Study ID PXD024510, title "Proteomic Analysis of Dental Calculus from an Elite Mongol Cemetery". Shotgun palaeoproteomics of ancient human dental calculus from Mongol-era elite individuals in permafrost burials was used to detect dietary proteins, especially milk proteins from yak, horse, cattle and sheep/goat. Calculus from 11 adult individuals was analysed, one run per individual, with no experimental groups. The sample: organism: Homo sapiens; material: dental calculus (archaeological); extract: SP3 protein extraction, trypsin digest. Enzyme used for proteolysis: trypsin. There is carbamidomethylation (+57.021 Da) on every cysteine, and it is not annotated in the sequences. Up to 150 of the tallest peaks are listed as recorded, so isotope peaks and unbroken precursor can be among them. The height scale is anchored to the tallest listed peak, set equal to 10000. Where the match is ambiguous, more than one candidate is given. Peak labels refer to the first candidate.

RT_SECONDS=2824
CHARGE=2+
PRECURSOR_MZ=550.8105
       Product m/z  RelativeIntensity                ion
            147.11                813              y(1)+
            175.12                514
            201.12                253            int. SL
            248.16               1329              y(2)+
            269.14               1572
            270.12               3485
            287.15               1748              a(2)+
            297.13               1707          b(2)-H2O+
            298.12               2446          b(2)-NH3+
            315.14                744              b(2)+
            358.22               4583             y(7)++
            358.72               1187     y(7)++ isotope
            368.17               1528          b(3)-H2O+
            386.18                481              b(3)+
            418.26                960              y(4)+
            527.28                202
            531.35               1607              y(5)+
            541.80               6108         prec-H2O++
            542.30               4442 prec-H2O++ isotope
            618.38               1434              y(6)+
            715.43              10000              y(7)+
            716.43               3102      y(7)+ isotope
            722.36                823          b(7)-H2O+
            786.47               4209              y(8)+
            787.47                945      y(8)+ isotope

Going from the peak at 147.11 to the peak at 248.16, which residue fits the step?
The gap equals 101.05 and corresponds to threonine (T), which has a residue mass of 101.05.

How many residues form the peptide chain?
Number of residues: 10.

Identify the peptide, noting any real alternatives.
1. QWAPSLGLTK | 99%

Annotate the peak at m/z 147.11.
The m/z 147.11 peak is y(1)+, meaning the last residue (K), charge 1+.

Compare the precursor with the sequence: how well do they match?
The theoretical value, m/z 550.8086, yields a relative error of +3.5 ppm.